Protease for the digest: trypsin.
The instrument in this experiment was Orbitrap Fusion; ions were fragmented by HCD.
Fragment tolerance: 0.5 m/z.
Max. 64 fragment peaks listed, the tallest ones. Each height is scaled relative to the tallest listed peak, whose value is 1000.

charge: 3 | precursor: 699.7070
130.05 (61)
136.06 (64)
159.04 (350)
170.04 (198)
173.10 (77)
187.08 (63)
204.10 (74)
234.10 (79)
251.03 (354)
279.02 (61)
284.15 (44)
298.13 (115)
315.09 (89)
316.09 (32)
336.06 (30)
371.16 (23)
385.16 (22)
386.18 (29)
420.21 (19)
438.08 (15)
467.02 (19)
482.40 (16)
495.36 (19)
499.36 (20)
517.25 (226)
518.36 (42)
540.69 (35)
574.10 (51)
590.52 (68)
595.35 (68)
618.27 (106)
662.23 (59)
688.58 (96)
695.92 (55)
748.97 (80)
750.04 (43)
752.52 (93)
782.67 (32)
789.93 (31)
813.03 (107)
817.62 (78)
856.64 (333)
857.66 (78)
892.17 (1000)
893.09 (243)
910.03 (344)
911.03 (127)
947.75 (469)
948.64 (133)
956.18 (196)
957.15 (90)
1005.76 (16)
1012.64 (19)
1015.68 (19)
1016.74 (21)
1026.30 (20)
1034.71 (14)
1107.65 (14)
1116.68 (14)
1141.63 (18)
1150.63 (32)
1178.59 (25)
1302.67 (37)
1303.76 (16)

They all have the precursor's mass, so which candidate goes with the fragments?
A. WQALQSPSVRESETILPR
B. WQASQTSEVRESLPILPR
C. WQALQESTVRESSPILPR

WQASQTSEVRESLPILPR, option B. In terms of matched b and y ions, the counts are 8 for A, 13 for B and 9 for C.

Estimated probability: 0.99
Matched peaks:
  892.17 y16++
  159.04 immonium W
  856.64 y15++
  956.18 y17++
  298.13 b2-NH3 or y5++
  813.03 y14++
  315.09 b2
  748.97 y13++
  595.35 y5
  590.52 y10++
  1302.67 b11
  540.69 y9++
  386.18 b3
  385.16 y3
  1303.76 b11 iso1